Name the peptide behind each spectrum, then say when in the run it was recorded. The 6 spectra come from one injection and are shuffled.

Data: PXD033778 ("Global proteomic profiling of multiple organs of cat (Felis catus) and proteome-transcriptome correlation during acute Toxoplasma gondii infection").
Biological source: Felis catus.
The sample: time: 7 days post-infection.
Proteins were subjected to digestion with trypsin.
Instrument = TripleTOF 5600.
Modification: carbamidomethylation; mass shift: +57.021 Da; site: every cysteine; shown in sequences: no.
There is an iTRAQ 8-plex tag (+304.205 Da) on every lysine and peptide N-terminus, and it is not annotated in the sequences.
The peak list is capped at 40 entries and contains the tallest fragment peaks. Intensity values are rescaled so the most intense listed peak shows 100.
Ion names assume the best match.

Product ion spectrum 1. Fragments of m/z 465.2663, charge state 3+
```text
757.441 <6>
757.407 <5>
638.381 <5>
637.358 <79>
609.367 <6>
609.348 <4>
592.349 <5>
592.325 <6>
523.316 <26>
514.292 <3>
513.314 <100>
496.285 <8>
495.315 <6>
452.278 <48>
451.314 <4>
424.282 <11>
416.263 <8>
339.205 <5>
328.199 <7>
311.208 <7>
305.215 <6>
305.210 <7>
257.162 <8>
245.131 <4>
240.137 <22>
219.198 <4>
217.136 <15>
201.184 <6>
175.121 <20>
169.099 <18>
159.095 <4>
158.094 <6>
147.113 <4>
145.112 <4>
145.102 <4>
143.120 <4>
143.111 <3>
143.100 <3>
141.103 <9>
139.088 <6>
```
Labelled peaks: 141.103 -> PA-CO internal, 158.094 -> y1-NH3+, 169.099 -> PA internal, 175.121 -> y1+, 217.136 -> PF-CO internal, 240.137 -> PAA internal, 245.131 -> PF internal, 257.162 -> y5++, 305.215 -> intact tag, 328.199 -> y3-NH3+, 339.205 -> PAAV internal, 416.263 -> y4+, 424.282 -> a1+, 452.278 -> b1+, 495.315 -> a2+, 496.285 -> y5-NH3+, 513.314 -> y5+, 523.316 -> b2+, 609.367 -> a3+, 637.358 -> b3+, 757.441 -> y7+
Top candidate: FANPFPAAVR 99%
tR = 35.3 min

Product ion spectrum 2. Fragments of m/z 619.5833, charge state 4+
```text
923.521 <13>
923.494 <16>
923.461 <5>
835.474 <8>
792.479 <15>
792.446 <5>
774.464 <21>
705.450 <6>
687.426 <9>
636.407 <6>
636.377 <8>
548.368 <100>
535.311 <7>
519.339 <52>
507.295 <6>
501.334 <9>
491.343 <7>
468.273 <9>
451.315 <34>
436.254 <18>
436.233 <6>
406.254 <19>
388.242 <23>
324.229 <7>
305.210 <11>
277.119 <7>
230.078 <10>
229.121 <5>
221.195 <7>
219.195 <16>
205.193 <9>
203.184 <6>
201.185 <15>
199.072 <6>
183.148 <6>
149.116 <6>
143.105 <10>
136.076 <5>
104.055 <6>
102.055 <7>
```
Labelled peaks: 102.055 -> E immonium, 104.055 -> M immonium, 230.078 -> DN internal, 305.210 -> intact tag, 406.254 -> b1+, 451.315 -> y1+, 491.343 -> a2+, 501.334 -> b2-H2O+, 519.339 -> b2+, 548.368 -> y2+, 687.426 -> b4-H2O+, 705.450 -> b4+, 774.464 -> b5-H2O+, 792.479 -> b5+, 835.474 -> y5+, 923.521 -> b6+
Top candidate: TLVSSMIDNFEVASEPK 99%
tR = 50.0 min

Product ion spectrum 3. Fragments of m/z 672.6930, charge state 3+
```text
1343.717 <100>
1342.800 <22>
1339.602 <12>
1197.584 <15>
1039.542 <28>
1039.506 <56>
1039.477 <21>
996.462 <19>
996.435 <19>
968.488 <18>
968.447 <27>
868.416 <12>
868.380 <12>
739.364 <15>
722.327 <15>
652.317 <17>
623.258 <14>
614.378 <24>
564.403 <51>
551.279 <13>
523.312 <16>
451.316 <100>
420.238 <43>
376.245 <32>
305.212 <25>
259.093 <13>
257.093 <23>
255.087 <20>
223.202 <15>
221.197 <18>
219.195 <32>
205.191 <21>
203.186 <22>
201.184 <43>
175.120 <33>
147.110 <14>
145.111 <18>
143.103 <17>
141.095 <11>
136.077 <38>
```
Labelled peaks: 305.212 -> intact tag, 420.238 -> b1+, 451.316 -> y1+, 551.279 -> b2+, 564.403 -> y2+, 652.317 -> b3+, 739.364 -> b4+, 868.416 -> b5+, 996.462 -> b6+, 1339.602 -> b9+
Top candidate: DMTSEQLDDILK 99%
tR = 37.9 min

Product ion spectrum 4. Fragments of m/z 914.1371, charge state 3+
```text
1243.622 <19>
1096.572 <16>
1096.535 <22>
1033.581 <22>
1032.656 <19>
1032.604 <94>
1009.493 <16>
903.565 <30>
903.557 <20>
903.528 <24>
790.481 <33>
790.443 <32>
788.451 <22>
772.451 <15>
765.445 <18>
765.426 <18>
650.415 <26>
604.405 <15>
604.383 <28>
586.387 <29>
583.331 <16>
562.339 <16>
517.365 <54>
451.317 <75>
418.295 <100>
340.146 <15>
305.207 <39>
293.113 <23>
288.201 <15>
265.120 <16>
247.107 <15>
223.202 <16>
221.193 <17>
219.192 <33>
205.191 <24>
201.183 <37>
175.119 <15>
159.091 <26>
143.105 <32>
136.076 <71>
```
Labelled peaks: 136.076 -> Y immonium, 159.091 -> W immonium, 265.120 -> EY-CO internal, 293.113 -> EY internal, 418.295 -> b1+, 451.317 -> y1+, 517.365 -> b2+, 562.339 -> y2-NH3+, 586.387 -> b3-H2O+, 604.405 -> b3+, 650.415 -> y3+, 765.445 -> y4+, 772.451 -> b4-H2O+, 790.481 -> b4+, 903.557 -> b5+, 1032.604 -> b6+
Top candidate: IVSWLEYESSFSNEDAQK 90%
tR = 51.8 min

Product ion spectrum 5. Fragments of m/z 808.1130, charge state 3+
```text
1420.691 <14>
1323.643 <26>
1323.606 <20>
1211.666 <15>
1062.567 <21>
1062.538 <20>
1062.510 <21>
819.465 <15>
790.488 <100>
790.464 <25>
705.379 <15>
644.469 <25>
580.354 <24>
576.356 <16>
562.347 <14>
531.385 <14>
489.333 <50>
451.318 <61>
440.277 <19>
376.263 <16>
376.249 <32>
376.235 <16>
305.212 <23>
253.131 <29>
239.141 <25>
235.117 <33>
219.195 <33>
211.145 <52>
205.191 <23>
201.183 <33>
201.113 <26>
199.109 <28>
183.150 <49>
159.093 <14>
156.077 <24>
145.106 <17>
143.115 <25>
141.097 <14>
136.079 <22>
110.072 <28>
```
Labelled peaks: 305.212 -> intact tag, 376.249 -> b1+, 451.318 -> y1+, 489.333 -> b2+, 562.347 -> y2-H2O+, 576.356 -> b3+, 580.354 -> y2+, 790.488 -> y4+, 819.465 -> b5+, 1062.538 -> b7+, 1211.666 -> parent++, 1323.643 -> b9+, 1420.691 -> b10+
Top candidate: ALSENQDFNPLVPLEK 99%
tR = 41.8 min

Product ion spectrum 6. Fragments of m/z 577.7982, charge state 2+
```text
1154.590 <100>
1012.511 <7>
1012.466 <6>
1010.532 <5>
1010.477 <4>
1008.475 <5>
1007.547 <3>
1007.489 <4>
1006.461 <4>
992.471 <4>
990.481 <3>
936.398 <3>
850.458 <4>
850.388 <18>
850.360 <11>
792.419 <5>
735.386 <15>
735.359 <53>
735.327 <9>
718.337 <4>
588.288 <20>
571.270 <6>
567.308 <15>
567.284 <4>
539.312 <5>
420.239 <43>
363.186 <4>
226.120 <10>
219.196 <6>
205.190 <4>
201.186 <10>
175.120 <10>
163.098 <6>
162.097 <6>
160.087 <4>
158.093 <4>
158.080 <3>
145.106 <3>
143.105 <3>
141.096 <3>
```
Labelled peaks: 158.093 -> y1-NH3+, 175.120 -> y1+, 363.186 -> y3+, 420.239 -> b1+, 539.312 -> a2+, 567.308 -> b2+, 571.270 -> y5-NH3+, 588.288 -> y5+, 718.337 -> y6-NH3+, 735.359 -> y6+, 792.419 -> b4+, 1154.590 -> parent+
Top candidate: DFPQMGR 95%
tR = 23.5 min